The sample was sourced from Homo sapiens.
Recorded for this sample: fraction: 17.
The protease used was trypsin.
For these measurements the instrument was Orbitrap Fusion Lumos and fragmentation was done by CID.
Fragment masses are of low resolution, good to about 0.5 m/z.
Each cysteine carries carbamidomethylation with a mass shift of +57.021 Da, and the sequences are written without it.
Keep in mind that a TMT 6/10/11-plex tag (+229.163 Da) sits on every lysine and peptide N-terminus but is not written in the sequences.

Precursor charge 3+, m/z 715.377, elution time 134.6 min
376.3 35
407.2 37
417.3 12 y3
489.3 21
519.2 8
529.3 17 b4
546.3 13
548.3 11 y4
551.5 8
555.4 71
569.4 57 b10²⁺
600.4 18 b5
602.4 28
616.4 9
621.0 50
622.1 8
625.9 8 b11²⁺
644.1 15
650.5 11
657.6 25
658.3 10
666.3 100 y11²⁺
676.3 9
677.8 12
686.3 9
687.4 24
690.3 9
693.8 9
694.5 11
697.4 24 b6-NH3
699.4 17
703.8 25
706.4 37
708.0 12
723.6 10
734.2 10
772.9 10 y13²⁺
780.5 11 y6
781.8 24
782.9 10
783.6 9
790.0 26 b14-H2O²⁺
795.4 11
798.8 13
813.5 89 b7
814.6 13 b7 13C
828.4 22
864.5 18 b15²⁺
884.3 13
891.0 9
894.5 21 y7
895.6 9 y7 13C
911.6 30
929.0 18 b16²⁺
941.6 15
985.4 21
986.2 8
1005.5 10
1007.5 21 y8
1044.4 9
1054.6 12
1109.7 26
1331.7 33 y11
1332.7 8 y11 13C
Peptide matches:
1. GGGQANVPNLLNTMMELR, probability 90%
Molecular formula: C87[13C]4H155N26[15N]O28S2; Matched intensity: 40%; Cleavages seen: 9 of 17; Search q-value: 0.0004; Protein: Chromodomain-helicase-DNA-binding protein 7 (CHD7, Q9P2D1); Position in protein: 1232-1249; Species: Homo sapiens; Precursor neutral mass: 2143.109 Da